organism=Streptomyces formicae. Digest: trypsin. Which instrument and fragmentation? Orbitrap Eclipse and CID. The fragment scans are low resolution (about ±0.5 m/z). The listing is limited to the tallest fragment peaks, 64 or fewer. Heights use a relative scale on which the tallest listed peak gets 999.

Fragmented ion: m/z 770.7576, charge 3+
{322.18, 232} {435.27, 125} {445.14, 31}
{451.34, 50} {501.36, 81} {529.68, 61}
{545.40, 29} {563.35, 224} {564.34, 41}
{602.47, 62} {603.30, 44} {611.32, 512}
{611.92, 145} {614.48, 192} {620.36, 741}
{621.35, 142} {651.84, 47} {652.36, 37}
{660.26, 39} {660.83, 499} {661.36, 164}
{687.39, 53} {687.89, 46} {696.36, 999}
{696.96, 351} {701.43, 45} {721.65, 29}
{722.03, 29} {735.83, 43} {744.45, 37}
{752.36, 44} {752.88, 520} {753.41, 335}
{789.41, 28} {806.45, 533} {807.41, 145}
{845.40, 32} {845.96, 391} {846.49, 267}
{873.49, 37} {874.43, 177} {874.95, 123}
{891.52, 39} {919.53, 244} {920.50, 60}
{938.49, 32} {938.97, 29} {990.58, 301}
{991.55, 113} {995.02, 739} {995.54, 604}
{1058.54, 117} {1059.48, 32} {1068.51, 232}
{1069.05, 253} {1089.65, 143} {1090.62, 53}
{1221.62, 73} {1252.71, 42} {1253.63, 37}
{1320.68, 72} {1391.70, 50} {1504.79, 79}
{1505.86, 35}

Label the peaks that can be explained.
322.18 y2; 435.27 y3; 501.36 b2; 563.35 y4; 564.34 y4 iso1; 611.32 b9^2+; 614.48 b3; 620.36 y5; 621.35 y5 iso1; 651.84 b10-18^2+; 660.83 b10^2+; 687.39 b11-18^2+; 696.36 b11^2+; 701.43 b4; 752.88 b12^2+; 789.41 y6-17; 806.45 y6; 807.41 y6 iso1; 845.96 b13^2+; 873.49 b6; 874.43 b14^2+; 919.53 y7; 920.50 y7 iso1; 938.49 b15^2+; 990.58 y8; 991.55 y8 iso1; 995.02 b16^2+; 1058.54 b8; 1059.48 b8 iso1; 1069.05 b17^2+; 1089.65 y9; 1090.62 y9 iso1; 1221.62 b9; 1252.71 y10; 1253.63 y10 iso1; 1320.68 b10; 1391.70 b11; 1504.79 b12; 1505.86 b12 iso1

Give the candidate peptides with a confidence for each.
[TMTpro]-PVISGDGQYVALWGQLFR
Reliability: 99%

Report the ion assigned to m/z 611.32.
Assignment for m/z 611.32: b9^2+, i.e. the first 9 residues (PVISGDGQY), charge 2+.

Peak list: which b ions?
b2, b3, b4, b6, b8, b9, b10, b11, b12, b13, b14, b15, b16 and b17.

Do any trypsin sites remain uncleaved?
Count: 0.

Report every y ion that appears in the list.
y2, y3, y4, y5, y6, y7, y8, y9 and y10.